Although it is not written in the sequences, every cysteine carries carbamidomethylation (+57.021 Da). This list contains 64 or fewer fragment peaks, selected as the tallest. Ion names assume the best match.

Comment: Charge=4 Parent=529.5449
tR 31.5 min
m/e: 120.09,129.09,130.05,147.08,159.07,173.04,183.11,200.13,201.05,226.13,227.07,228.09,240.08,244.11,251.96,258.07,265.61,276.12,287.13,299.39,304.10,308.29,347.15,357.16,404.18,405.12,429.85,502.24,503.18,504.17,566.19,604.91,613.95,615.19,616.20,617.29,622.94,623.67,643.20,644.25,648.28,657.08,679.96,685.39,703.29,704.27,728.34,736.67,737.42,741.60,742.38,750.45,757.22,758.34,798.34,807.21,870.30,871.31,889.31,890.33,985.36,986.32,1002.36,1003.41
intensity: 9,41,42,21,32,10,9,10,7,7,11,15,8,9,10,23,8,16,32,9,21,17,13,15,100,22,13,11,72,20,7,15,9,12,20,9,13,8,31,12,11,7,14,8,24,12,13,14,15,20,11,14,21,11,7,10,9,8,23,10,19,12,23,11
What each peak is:
147.08	y(1)
276.12	y(2)
347.15	y(3)
404.18	y(4)
503.18	y(5)
616.20	y(6)
703.29	y(7)
889.31	y(8)
1002.36	y(9)
679.96	y(12)^2
304.10	b(2)
265.61	b(4)^2
643.20	b(5)
757.22	b(6)
870.30	b(7)
985.36	b(8)
750.45	b(12)^2
129.09	y(1)-H2O
258.07	y(2)-H2O
685.39	y(7)-H2O
287.13	b(2)-NH3
604.91	b(10)-H2O^2 or y(16)^3
613.95	b(10)^2 or b(16)^3
159.07	immonium W
405.12	y(4)+i
504.17	y(5)+i
617.29	y(6)+i
644.25	b(5)+i
704.27	y(7)+i
758.34	b(6)+i
890.33	y(8)+i
986.32	b(8)+i
1003.41	y(9)+i
Best hit: FRPEINLDKLWSLVGAEK, probability 99%
Elemental formula: C98H155N25O27
Calculated mass: 2114.1524 Da
Mass error: -0.9 ppm
Cleavages seen: 15 of 17
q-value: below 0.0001
Source protein: Large ribosomal subunit protein uL15 (RpL27A, P41092)

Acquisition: Species in the dataset: Drosophila melanogaster and Homo sapiens. The sample: strain: S2. The proteins had been digested by trypsin. The mass spectrometer used for acquisition was Orbitrap Fusion. MS2 resolution: low (0.5 m/z tolerance).